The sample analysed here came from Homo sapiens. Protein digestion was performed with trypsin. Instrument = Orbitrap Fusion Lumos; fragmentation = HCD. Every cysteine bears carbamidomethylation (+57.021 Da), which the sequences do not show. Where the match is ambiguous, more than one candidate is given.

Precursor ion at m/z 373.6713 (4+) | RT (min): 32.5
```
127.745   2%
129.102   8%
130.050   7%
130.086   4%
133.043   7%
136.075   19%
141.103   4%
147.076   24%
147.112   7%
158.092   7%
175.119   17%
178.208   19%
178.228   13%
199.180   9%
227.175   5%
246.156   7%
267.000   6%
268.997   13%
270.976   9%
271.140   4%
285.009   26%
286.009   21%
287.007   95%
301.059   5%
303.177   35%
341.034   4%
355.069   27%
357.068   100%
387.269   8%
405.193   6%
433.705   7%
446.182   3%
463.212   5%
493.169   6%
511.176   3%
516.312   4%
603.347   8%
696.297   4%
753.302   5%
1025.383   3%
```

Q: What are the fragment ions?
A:
175.119  y1
246.156  y2
303.177  y3
463.212  y4
433.705  b6^2
158.092  y1-NH3
446.182  y4-NH3
133.043  C(cam) immonium
136.075  Y immonium

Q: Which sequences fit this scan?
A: LK(gg)EHEDYCGAR [almost certain]

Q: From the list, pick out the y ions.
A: y1, y2, y3 and y4.

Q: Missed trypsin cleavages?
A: No, none.